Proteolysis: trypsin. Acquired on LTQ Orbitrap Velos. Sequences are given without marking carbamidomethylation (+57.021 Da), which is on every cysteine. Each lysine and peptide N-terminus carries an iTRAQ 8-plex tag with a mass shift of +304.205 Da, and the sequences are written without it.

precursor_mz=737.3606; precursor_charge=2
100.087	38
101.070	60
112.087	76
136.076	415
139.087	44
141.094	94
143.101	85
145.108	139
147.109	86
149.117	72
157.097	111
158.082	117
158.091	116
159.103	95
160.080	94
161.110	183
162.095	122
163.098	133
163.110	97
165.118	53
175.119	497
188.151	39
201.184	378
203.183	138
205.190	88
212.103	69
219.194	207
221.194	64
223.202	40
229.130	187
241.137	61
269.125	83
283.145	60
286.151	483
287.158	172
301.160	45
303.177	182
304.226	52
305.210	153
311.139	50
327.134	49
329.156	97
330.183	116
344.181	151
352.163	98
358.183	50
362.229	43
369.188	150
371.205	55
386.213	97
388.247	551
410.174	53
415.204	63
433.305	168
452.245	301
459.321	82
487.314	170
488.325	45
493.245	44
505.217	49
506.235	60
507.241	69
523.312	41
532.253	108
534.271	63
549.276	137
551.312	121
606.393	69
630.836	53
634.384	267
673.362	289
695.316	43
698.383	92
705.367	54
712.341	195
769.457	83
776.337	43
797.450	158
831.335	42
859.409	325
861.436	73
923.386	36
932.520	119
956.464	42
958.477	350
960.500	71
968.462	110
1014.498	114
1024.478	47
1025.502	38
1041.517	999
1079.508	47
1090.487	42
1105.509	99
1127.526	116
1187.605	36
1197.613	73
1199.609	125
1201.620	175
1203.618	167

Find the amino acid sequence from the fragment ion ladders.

Neutral precursor mass: 1472.707 Da, from m/z 737.3606 at charge 2+.

y-ion ladder, read starting at the C-terminus, from H2O plus a proton (19.018):
y1 175.119: +156.101 = R
y2 303.177: +128.058 = Q
y? 776.337: +473.160 = a stretch that the mass alone does not identify
Whole peptide (MH+) minus the last y ion: 697.38 = a stretch that the mass alone does not identify

b series, reading in from the N-terminus, initial value a proton (1.007):
b1 452.245: +451.238 = M(+15.99) with the terminal +304.21
b2 551.312: +99.067 = V
b3 698.383: +147.071 = F
b4 861.436: +163.053 = Y

Across the two ladders, b 861.436 to the complement of y 303.177: 310.11 = perhaps M(+15.99) + Y (order unknown)

Sequence with mass gaps: M(+15.99)VFY<310.11>QR.

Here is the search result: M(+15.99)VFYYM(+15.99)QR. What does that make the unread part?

Gap 310.11 -> YM(+15.99) (310.099)
Total: 1472.710 Da calculated, 1472.707 Da from the precursor.

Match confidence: 0.99
Marked peaks: 101.07 (Imm-Q), 112.09 (Imm-R-NH3), 136.08 (Imm-Y), 158.09 (y1-NH3), 175.12 (y1), 286.15 (y2-NH3), 303.18 (y2), 305.21 (whole tag), 386.21 (y3-CH4SO), 452.25 (b1), 487.31 (b2-CH4SO), 523.31 (a2), 549.28 (y4-CH4SO), 551.31 (b2), 634.38 (b3-CH4SO), 698.38 (b3), 712.34 (y5-CH4SO), 776.34 (y5), 797.45 (b4-CH4SO), 859.41 (y6-CH4SO), 861.44 (b4), 958.48 (y7-CH4SO)